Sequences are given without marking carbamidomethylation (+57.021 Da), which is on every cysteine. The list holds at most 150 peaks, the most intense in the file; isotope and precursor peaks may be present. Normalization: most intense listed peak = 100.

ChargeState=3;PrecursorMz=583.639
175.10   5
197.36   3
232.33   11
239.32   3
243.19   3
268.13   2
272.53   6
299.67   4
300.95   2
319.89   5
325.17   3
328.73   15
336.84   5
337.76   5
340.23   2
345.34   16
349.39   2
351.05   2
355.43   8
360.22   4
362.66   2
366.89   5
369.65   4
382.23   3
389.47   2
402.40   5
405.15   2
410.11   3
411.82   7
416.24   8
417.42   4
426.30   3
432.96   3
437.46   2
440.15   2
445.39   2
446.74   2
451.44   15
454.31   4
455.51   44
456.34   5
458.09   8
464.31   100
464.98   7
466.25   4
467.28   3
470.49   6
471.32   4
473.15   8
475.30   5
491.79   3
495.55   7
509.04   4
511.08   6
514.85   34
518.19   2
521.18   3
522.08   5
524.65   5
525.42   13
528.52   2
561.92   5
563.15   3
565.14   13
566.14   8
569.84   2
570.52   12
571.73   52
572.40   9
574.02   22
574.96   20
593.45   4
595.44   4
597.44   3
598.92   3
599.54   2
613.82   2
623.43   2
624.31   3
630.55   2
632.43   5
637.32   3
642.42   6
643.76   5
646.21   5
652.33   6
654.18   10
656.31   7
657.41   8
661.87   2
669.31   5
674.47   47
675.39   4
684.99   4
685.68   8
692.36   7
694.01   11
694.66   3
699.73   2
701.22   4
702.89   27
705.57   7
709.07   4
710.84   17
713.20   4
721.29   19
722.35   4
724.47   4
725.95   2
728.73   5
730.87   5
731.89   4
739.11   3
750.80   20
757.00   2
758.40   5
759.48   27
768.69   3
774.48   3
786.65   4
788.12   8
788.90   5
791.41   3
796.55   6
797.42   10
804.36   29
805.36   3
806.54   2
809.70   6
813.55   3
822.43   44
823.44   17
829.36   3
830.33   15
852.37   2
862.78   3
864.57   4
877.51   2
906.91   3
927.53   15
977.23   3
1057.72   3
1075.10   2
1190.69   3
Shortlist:
1) KAS(ph)LLGATPGVNSQLGR (99%)
Modifications: phosphorylation on S3 | Precursor neutral mass: 1747.895 Da | Residues whose order the peaks leave open: K1-A7, G10-V11, N12-Q14
Peak labels: 175.10 -> y1, 232.33 -> y2, 345.34 -> y3, 674.47 -> y6, 830.33 -> y8, 927.53 -> y9, 464.31 -> y9^2+, 514.85 -> y10^2+, 721.29 -> b7, 822.43 -> b8, 702.89 -> b14^2+, 759.48 -> b15^2+, 788.12 -> b16^2+, 382.23 -> b4-H3PO4, 623.43 -> b7-H3PO4, 724.47 -> b8-H3PO4, 804.36 -> b8-H2O, 451.44 -> b9-H2O^2+, 654.18 -> b14-H3PO4^2+, 694.01 -> b14-H2O^2+, 710.84 -> b15-H3PO4^2+, 455.51 -> y9-H2O^2+ or y4-H2O, 750.80 -> b15-H2O^2+ or b15-NH3^2+, 675.39 -> y6 isotope, 722.35 -> b7 isotope, 805.36 -> b8-H2O isotope, 823.44 -> b8 isotope

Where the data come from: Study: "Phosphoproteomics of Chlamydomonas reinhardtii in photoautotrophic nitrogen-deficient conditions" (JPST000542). The sample: organism: Chlamydomonas reinhardtii; material: cells; medium: photoautotrophic, nitrogen-deficient, air with 5% CO2. Digested with trypsin. Spectra were acquired on LTQ Orbitrap. The fragment scans are low resolution (about ±0.5 m/z).